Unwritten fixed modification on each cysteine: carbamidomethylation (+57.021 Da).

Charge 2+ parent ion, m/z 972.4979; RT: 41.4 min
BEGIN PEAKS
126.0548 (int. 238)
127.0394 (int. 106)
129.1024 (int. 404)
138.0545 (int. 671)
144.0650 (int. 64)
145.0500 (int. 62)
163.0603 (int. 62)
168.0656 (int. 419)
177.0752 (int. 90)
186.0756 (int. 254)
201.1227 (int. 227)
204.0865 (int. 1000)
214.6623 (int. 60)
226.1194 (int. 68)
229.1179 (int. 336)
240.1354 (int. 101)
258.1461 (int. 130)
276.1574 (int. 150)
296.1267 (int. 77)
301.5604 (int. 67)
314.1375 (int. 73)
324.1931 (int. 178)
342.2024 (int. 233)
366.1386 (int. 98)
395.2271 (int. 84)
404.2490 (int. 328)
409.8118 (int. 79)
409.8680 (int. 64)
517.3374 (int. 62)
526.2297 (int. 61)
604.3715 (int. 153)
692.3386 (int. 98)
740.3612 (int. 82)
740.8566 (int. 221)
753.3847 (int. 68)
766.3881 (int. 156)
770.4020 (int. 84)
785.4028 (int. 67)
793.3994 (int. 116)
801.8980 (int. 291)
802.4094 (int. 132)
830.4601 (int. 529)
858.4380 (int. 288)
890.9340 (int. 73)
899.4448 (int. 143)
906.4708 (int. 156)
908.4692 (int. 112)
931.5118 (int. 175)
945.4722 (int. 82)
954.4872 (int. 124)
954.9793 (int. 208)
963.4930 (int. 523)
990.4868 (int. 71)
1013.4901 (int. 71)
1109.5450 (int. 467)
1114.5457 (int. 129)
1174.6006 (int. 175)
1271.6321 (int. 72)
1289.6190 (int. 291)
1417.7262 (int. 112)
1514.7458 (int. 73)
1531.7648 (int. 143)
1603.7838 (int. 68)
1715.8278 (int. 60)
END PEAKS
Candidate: EVLANKDNETPESIKEK (confidence 99%)
Mods: none | Monoisotopic mass: 1942.9848 Da | Precursor error: -1.8 ppm
Assignments: 276.1574 (y2 +EK), 404.2490 (y3 +K), 517.3374 (y4 +I), 604.3715 (y5 +S), 830.4601 (y7 +PE), 931.5118 (y8 +T), 1174.6006 (y10 +NE), 1289.6190 (y11 +D), 1417.7262 (y12 +K), 1531.7648 (y13 +N), 766.3881 (y13 2+), 801.8980 (y14 2+ +A), 858.4380 (y15 2+ +L), 229.1179 (b2 +EV), 342.2024 (b3 +L), 770.4020 (b7), 1013.4901 (b9 +NE), 1114.5457 (b10 +T), 899.4448 (b16 2+), 129.1024 (y1-H2O), 258.1461 (y2-H2O), 1271.6321 (y11-H2O), 1514.7458 (y13-NH3), 793.3994 (y14-NH3 2+), 324.1931 (b3-H2O), 395.2271 (b4-H2O), 753.3847 (b7-NH3), 890.9340 (b16-NH3 2+), 201.1227 (a2), 963.4930 (precursor-H2O 2+), 296.1267 (PES-H2O internal), 314.1375 (PES internal)

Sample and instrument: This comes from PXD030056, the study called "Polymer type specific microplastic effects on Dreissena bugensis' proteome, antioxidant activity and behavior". Sample species: Dreissena rostriformis bugensis. The sample: material: digestive gland. The proteins had been digested by trypsin. Note that the instrument was Q Exactive HF-X.